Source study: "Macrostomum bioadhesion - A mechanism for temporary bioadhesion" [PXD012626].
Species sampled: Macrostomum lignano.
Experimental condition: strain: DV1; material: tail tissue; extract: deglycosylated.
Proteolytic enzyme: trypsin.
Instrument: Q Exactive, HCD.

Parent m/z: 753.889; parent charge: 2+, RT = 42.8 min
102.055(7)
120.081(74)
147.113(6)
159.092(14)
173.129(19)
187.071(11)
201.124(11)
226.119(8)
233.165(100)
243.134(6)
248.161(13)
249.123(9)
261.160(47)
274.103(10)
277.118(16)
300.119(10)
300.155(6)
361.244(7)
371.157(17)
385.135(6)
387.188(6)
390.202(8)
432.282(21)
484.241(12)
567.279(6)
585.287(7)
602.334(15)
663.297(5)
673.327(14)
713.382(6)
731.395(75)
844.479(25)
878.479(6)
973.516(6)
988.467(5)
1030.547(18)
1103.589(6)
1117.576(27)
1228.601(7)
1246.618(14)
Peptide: LFESGELPSDALTK
Est. probability: 99%
Elemental formula: C67H107N15O24
Theoretical neutral mass: 1505.7613 Da
Bonds covered: 10 of 13
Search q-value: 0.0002
Observed mass: 1505.763 Da
Order taken from the database: L1-F2, P8-D10
Peak assignments: [(147.11, "y1"), (248.16, "y2"), (361.24, "y3"), (432.28, "y4"), (731.40, "y7"), (844.48, "y8"), (973.52, "y9"), (1030.55, "y10"), (1117.58, "y11"), (1246.62, "y12"), (261.16, "b2"), (390.20, "b3"), (663.30, "b6"), (713.38, "y7-H2O"), (1228.60, "y12-H2O"), (233.17, "a2"), (187.07, "int. GE"), (243.13, "int. EL"), (249.12, "int. FE-CO"), (274.10, "int. ESG"), (277.12, "int. FE"), (300.12, "int. PSD"), (300.16, "int. GEL"), (371.16, "int. PSDA"), (387.19, "int. SGEL"), (484.24, "int. PSDAL"), (585.29, "int. PSDALT"), (102.06, "imm E"), (120.08, "imm F")]